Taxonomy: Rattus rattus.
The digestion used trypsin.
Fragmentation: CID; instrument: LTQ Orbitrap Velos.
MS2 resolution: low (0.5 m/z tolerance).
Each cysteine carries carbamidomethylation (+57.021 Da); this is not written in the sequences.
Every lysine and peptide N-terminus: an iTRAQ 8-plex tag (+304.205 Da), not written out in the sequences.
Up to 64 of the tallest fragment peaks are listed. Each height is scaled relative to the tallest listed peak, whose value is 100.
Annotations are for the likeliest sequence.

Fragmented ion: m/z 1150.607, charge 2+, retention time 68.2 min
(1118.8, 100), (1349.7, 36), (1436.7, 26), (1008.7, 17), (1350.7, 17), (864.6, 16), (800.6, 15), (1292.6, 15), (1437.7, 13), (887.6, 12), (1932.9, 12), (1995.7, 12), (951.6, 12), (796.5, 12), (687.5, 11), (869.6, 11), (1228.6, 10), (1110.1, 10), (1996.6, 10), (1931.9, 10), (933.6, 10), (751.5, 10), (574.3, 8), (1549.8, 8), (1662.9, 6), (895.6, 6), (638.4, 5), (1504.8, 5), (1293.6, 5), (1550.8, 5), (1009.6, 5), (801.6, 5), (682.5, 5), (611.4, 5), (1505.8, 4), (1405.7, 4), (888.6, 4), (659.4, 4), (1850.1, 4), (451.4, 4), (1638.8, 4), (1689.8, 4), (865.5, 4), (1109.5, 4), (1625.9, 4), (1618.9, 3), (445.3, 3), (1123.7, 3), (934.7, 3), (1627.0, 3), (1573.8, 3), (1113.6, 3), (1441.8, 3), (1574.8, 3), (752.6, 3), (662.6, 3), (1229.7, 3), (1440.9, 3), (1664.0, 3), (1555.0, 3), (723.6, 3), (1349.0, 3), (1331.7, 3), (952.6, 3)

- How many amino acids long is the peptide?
  Its length is 15 residues.

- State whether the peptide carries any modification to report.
  Yes. On the peptide: oxidation on M2.

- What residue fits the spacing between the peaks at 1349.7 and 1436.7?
  The spacing comes out at 87.0. That corresponds to serine (S), residue mass 87.0.

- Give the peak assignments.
  1349.7 is y9; 1436.7 is y10; 1008.7 is y6; 1350.7 is y9+i; 864.6 is b5; 1292.6 is b9; 1437.7 is y10+i; 887.6 is y13-18(2+); 951.6 is b6; 796.5 is y4; 933.6 is b6-18; 751.5 is b4; 1549.8 is y11; 1662.9 is y12; 895.6 is y5; 638.4 is b3; 1504.8 is b11; 1293.6 is b9+i; 1550.8 is y11+i; 1009.6 is y6+i; 682.5 is y3; 611.4 is y2; 1505.8 is b11+i; 1405.7 is b10; 1850.1 is b14; 451.4 is y1; 1689.8 is b13; 865.5 is b5+i; 1618.9 is b12; 1123.7 is y7; 934.7 is b6-18+i; 752.6 is b4+i; 1664.0 is y12+i; 1331.7 is y9-18; 952.6 is b6+i

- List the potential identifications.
  GM[+15.9949]ELLSPEDLVNACK (very strong)

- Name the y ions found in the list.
  y1, y2, y3, y4, y5, y6, y7, y9, y10, y11 and y12.

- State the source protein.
  Vacuolar protein-sorting-associated protein 36 (Vps36, P0C0A2, Rattus norvegicus), residues 278 to 292.

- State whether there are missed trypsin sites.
  No.